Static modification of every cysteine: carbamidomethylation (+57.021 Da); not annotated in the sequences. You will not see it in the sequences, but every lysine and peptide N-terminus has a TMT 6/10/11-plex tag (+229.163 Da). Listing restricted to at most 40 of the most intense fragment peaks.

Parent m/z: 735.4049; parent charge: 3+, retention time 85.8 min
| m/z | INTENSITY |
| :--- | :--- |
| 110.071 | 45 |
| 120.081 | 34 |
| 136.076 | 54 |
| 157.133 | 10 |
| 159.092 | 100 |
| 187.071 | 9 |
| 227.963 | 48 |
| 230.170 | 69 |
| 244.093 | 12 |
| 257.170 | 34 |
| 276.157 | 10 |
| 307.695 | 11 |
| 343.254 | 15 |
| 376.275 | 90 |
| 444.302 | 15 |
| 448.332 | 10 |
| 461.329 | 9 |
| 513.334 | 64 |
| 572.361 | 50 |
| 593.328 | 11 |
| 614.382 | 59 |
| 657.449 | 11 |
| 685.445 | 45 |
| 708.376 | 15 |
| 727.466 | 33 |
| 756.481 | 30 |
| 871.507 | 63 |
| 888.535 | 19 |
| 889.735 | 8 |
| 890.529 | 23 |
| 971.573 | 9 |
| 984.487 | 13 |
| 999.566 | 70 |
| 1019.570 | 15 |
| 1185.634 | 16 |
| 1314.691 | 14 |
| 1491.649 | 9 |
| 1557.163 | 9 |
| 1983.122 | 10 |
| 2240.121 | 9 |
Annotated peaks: y1 (376.28), y2 (513.33), y2++ (257.17), y3 (614.38), y3++ (307.70), y4 (727.47), y5 (890.53), y6 (1019.57), b1 (343.25), b2 (444.30), b3 (572.36), b4 (685.45), b5 (756.48), b6 (871.51), b7 (999.57), b9 (1314.69), a4 (657.45), a7 (971.57), internal AD (187.07), internal DQ (244.09), immonium H (110.07), immonium Y (136.08), immonium W (159.09), tag ion (230.17)
Proposed peptide: LTQIADQWEYLTHK (confidence 0.90)
Molecular formula: C96[13C]8H160N22[15N]2O28
Theoretical neutral mass: 2203.2043 Da
Error: -5.2 ppm
Explained intensity: 80%
Bonds covered: 13 of 13
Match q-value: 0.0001
Organism: Drosophila melanogaster
Residues whose order the peaks leave open: none

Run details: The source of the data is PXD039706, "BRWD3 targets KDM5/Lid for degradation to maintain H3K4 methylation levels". This one is from Drosophila melanogaster. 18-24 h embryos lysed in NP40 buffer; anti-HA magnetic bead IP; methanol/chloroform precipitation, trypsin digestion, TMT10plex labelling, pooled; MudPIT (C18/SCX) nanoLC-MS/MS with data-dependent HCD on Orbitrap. Sample conditions: material: embryos; time: 18-24 h after egg laying; extract: anti-HA immunoprecipitation; mixed conditions: BRWD3-HA IP and Oregon-R control IP, 3 replicates each. The protease used was trypsin. Mass spectrometer: Orbitrap Fusion. Fragmentation method: HCD.